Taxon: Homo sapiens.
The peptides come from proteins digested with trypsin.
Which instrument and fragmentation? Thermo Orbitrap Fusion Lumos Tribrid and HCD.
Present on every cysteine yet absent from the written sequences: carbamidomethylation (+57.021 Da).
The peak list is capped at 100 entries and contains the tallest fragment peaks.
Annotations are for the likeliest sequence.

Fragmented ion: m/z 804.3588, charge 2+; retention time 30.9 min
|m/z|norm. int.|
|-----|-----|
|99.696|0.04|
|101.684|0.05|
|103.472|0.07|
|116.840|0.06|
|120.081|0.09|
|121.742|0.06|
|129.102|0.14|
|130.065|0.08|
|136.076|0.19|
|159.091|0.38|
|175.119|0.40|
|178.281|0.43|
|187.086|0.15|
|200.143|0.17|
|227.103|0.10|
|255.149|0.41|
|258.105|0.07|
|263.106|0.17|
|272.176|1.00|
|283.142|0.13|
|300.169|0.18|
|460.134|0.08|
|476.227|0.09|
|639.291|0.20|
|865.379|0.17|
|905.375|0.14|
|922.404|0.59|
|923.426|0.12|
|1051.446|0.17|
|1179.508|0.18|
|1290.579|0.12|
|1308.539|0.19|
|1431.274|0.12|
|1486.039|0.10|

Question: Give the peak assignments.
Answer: 175.119 = y1, 476.227 = y3, 639.291 = y4, 865.379 = y6, 922.404 = y7, 1051.446 = y8, 1179.508 = y9, 1308.539 = y10, 300.169 = b2, 905.375 = y7-17, 272.176 = a2, 227.103 = internal PE, 136.076 = Y immonium, 159.091 = W immonium

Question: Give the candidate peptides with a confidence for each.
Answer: WIEQEGPEYWDR
Reliability: near certain, 99%
Other candidates: -

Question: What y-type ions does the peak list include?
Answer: y1, y3, y4, y6, y7, y8, y9 and y10.

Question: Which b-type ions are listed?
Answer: b2.